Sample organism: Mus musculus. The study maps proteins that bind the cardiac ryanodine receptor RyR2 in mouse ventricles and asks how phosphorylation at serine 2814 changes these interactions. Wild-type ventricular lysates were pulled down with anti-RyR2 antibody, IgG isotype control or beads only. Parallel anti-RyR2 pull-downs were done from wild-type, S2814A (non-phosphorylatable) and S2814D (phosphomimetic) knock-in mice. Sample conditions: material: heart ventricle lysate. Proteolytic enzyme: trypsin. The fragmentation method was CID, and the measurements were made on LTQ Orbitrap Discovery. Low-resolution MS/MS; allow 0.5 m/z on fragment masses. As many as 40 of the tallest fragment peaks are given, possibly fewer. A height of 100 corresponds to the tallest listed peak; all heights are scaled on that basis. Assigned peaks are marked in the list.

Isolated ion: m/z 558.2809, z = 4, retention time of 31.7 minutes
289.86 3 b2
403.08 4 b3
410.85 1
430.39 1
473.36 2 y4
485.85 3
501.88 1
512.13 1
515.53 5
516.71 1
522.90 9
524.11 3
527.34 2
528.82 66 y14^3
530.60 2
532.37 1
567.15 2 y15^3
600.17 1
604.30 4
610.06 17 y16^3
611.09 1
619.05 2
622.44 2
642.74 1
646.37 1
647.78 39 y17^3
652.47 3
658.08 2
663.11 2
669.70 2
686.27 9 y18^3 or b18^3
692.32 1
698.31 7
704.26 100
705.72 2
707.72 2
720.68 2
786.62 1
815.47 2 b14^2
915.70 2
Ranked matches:
* C(pam)DLEDERVVGKEQGQNLAR: 0.70